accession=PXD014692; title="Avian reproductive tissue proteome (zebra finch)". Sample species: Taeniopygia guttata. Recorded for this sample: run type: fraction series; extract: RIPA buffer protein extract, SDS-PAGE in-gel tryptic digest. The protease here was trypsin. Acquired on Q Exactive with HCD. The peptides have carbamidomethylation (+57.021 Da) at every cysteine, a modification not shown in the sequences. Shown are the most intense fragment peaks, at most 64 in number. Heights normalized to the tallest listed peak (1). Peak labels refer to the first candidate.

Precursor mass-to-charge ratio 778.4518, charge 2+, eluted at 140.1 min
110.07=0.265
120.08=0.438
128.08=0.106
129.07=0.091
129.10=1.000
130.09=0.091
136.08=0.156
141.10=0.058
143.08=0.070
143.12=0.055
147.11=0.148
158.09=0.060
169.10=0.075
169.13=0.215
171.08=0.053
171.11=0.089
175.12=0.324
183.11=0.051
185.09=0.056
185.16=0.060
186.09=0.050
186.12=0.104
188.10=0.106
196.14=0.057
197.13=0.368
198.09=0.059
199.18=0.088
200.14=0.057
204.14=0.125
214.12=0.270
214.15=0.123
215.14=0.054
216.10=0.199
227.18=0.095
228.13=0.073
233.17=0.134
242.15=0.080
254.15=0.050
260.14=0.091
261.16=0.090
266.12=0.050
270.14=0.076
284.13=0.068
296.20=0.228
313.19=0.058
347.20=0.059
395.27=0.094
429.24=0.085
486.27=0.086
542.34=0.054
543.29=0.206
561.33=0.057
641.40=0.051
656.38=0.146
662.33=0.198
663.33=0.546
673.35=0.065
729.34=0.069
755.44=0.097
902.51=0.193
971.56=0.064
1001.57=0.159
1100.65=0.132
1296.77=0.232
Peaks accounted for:
147.11: y1 +K
204.14: y2 +G
429.24: y5 +PGA
486.27: y6 +G
543.29: y7 +G
656.38: y8 +L
755.44: y9 +V
902.51: y10 +F
1001.57: y11 +V
1100.65: y12 +V
1296.77: y14 +PV
260.14: b2 +MK
129.10: y1-H2O
130.09: y1-NH3
186.12: y2-H2O
186.09: internal-GAG
228.13: internal-LGG
296.20: internal-PVV
395.27: internal-PVVV
542.34: internal-PVVVF
641.40: internal-PVVVFV
120.08: F immonium
Hits:
* MKPVVVFVLGGPGAGK - near certain
Monoisotopic mass: 1554.8956 Da
Bonds covered: 11 of 15
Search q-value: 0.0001
Protein match: UMP-CMP kinase (CMPK1, H0ZE11)
Residues whose order the peaks leave open: M1-K2, P3-V4, P12-A14